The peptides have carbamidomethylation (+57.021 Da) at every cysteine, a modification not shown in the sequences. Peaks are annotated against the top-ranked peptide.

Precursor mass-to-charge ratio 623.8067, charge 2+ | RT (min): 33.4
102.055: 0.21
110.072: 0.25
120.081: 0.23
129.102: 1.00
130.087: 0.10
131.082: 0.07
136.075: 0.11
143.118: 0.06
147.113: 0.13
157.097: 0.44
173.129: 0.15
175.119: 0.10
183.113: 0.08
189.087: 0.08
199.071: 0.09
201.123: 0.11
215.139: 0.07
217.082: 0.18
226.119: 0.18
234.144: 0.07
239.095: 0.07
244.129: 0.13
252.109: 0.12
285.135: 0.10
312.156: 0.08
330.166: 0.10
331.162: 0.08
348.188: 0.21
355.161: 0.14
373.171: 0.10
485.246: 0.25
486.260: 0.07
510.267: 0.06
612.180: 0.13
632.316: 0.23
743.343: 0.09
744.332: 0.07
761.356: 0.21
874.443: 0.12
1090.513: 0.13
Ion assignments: 147.113: y1 +K, 234.144: y2 +S, 348.188: y3 +N, 485.246: y4 +H, 632.316: y5 +F, 761.356: y6 +E, 874.443: y7 +L, 1090.513: y9 +SE, 157.097: b1 +[Carbamyl]-L, 244.129: b2 +S, 373.171: b3 +E, 486.260: b4 +L, 130.087: y1-NH3, 331.162: y3-NH3, 743.343: y6-H2O, 744.332: y6-NH3, 226.119: b2-H2O, 355.161: b3-H2O, 129.102: a1, 189.087: internal SE-CO, 199.071: internal SE-H2O, 217.082: internal SE, 252.109: internal HN, 285.135: internal FH, 312.156: internal SEL-H2O, 330.166: internal SEL, 102.055: immonium E, 110.072: immonium H, 120.081: immonium F
Potential peptides:
- [Carbamyl]-LSELEFHNSK (prob. 99%)
Modified residues: carbamylation on the N-terminus; Chemical formula: C54H83N15O19; Theoretical neutral mass: 1245.5990 Da; Mass error: -0.1 ppm; Explained intensity: 84%; Bonds covered: 9 of 9; Neutral mass: 1245.599 Da; Order taken from the database: none

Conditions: Taxon: Homo sapiens. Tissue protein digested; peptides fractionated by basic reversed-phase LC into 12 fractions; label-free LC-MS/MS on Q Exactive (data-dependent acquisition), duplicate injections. Sample details: material: lung tissue; clinical group: adjacent non-tumor lung; method: label-free LC-MS/MS, Q Exactive, basic reversed-phase fractionation; fraction: bRPLC fraction 10. The protease here was trypsin. Peptide fragmentation: HCD.